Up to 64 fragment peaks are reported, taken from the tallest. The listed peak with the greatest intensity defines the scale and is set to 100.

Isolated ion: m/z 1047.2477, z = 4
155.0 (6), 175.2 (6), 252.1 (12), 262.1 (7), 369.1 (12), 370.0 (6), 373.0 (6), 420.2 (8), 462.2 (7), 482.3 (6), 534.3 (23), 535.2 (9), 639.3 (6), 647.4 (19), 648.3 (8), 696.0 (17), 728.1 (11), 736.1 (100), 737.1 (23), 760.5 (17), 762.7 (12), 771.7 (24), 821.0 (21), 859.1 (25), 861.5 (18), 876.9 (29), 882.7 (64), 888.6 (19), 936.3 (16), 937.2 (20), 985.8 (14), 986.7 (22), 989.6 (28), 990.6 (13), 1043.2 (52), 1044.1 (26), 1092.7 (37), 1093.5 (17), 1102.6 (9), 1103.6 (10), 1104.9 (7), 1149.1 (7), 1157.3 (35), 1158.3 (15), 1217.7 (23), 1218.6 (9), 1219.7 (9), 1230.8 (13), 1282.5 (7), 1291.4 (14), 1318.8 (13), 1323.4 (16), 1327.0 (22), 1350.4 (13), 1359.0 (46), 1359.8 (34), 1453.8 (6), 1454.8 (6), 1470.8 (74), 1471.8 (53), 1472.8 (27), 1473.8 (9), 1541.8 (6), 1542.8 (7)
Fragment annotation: 175.2 (y1 +R) | 420.2 (y3 +NM) | 534.3 (y4 +N) | 647.4 (y5 +L) | 760.5 (y6 +L) | 888.6 (y7 +Q) | 989.6 (y8 +T) | 1102.6 (y9 +L) | 1217.7 (y10 +D) | 1470.8 (y13 +PGV) | 736.1 (y13(2+)) | 1541.8 (y14 +A) | 252.1 (b2 +NH) | 639.3 (b5 +EEE) | 936.3 (b16(2+)) | 696.0 (b18(3+) +VN) | 1092.7 (b19(2+) +V) | 1157.3 (b20(2+) +E) | 1230.8 (b21(2+) +M[Oxidation]) | 821.0 (b21(3+)) | 859.1 (b22(3+) +N) | 1323.4 (b23(2+) +A) | 882.7 (b23(3+)) | 1359.0 (b24(2+) +A) | 1542.8 (b28(2+)) | 1453.8 (y13-NH3) | 1149.1 (y21-H2O(2+)) | 482.3 (a4) | 771.7 (y14(2+) or b20(3+)) | 535.2 (y4 13C) | 648.3 (y5 13C) | 990.6 (y8 13C) | 1218.6 (y10 13C) | 1454.8 (y13-NH3 13C) | 1471.8 (y13 13C)
What it could be:
1. NHEEEM[Oxidation]KDLRNVSTGDVNVEM[Oxidation]NAAPGVDLTQLLNNMR - 0.99
Mods: oxidation on M6 and oxidation on M21
Elemental formula: C170H281N53O64S3
Mass error: +2.2 ppm
Share of listed intensity explained: 63%
Bond coverage: 19 of 36
Residues whose order the peaks leave open: N1-H2, M6-D16, V17-N18, P25-V27, N35-M36

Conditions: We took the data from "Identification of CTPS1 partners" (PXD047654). The sample material stems from Homo sapiens. The sample: strain: HEK293T; material: cells; extract: GFP-Trap immunoprecipitate, on-bead tryptic digest. Enzyme: trypsin. Instrument used: Orbitrap Fusion. Fragmentation used: HCD. The fragment scans are low resolution (about ±0.5 m/z).